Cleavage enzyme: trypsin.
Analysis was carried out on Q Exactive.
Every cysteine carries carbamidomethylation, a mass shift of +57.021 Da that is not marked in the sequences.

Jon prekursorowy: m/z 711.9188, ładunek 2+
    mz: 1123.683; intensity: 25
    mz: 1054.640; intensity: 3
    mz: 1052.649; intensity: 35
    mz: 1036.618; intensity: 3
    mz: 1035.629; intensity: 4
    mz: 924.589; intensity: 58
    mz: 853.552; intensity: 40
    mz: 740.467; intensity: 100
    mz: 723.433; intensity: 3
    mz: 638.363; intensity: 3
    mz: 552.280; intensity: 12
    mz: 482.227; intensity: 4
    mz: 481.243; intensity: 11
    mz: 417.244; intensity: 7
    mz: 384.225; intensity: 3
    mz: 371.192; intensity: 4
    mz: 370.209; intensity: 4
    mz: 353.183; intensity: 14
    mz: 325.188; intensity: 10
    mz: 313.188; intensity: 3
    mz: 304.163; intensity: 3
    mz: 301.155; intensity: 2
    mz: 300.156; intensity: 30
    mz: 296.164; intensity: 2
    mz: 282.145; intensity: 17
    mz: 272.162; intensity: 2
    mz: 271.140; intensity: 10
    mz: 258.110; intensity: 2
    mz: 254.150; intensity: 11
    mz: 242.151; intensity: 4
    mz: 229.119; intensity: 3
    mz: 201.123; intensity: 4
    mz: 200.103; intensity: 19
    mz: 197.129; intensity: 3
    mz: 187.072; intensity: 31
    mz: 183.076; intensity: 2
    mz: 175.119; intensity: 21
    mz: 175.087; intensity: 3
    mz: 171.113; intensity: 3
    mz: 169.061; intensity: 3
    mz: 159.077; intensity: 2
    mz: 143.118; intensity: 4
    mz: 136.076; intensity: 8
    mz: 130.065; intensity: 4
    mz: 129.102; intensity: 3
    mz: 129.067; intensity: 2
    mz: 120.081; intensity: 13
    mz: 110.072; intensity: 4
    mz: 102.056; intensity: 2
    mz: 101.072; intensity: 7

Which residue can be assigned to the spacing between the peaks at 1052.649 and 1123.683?
Taking the difference yields 71.034, in agreement with alanine (A), residue mass 71.037.

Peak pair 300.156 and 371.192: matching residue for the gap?
Gap of 71.036 observed, consistent with residue mass 71.037 for alanine (A).

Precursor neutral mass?
The neutral mass is 1421.823 Da, from (m/z − 1.00728) × 2.

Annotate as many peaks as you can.
- 175.119: y1 +R
- 304.163: y2 +E
- 417.244: y3 +L
- 740.467: y6 +PLL
- 853.552: y7 +L
- 924.589: y8 +A
- 1052.649: y9 +Q
- 1123.683: y10 +A
- 187.072: b2 +EG
- 300.156: b3 +L
- 371.192: b4 +A
- 1035.629: y9-NH3
- 169.061: b2-H2O
- 282.145: b3-H2O
- 353.183: b4-H2O
- 481.243: b5-H2O
- 482.227: b5-NH3
- 552.280: b6-H2O
- 102.056: a1
- 159.077: a2
- 272.162: a3
- 143.118: internal GL-CO
- 171.113: internal GL
- 200.103: internal AQ
- 242.151: internal GLA
- 271.140: internal AQA
- 313.188: internal LAQ
- 370.209: internal GLAQ
- 384.225: internal LAQA
- 101.072: imm Q

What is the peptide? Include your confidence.
* EGLAQALPLLLER: 99%